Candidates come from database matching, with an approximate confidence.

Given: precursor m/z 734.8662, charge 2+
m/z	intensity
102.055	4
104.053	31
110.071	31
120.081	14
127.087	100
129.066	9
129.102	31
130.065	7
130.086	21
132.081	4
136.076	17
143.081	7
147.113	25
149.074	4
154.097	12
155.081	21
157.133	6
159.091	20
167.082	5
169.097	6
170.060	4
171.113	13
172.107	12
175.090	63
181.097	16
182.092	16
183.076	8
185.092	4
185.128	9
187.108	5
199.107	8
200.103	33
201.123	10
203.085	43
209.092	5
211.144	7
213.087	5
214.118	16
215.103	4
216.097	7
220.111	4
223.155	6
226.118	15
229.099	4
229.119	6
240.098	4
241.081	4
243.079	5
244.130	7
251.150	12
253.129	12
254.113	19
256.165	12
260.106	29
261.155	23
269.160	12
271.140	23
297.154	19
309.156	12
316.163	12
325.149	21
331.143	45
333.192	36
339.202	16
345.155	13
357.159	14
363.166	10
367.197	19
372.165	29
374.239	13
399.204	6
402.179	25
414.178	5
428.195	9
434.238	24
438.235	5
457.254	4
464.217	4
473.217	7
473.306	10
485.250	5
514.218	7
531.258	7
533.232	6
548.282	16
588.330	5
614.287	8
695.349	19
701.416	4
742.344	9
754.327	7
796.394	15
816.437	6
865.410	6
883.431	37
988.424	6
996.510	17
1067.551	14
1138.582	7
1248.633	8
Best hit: AMQAALSTFNTWK [0.99]
PTMs: none | Chemical formula: C66H101N17O19S | Calculated monoisotopic mass: 1467.7180 Da | Precursor error: -0.1 ppm | Explained intensity: 42% | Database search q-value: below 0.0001
Ion assignments: 104.053: immonium M, 120.081: immonium F, 129.102: y1-H2O, 130.086: y1-NH3, 147.113: y1, 159.091: immonium W, 175.090: a2, 203.085: b2, 256.165: internal-AAL, 271.140: internal-QAA, 316.163: y2-NH3, 331.143: b3, 333.192: y2, 345.155: internal-TFN-H2O, 363.166: internal-TFN, 402.179: b4, 434.238: y3, 473.217: b5, 531.258: y4-NH3, 548.282: y4, 695.349: y5, 796.394: y6, 883.431: y7, 996.510: y8, 1067.551: y9, 1138.582: y10, 1248.633: y11-H2O
Probable second peptide in the scan: YAHLEQMDPTEADLDVLNK [z=3] - 261.155: y2, 372.165: b3, 374.239: y3, 473.306: y4, 485.250: b4, 588.330: y5, 701.416: y6, 988.424: b8

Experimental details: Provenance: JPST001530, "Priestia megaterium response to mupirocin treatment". Species of origin: Priestia megaterium NBRC 15308 = ATCC 14581. Recorded for this sample: strain: NBRC 15308 (ATCC 14581). The protein sample was treated with trypsin for digestion. The mass spectrometer used for acquisition was Q Exactive.